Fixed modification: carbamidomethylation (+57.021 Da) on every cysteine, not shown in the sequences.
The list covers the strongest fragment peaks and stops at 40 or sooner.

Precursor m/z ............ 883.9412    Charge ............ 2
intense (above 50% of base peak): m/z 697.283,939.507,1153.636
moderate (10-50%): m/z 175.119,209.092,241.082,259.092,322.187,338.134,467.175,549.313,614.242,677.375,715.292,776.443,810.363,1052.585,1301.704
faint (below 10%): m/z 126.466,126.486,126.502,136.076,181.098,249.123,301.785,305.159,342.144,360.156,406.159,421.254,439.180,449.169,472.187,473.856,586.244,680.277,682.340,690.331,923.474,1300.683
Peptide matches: {"(pyro)-EPEEFTLYVQQVFR": "75%", "another sequence or form": "25%"}
Precursor neutral mass: 1765.868 Da
Annotation:
136.076,Imm-Y
175.119,y1
181.098,a2
209.092,b2
241.082,int. EE-18
249.123,int. FT
259.092,int. EE
305.159,y2-17
322.187,y2
338.134,b3
406.159,int. EEF
421.254,y3
439.180,a4
449.169,b4-18
467.175,b4
549.313,y4
614.242,b5
677.375,y5
697.283,b6-18
715.292,b6
776.443,y6
810.363,b7-18
939.507,y7
1052.585,y8
1153.636,y9

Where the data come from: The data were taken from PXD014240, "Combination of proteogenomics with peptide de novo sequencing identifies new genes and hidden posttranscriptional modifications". The sample comes from Sordaria macrospora. The proteins had been digested by trypsin.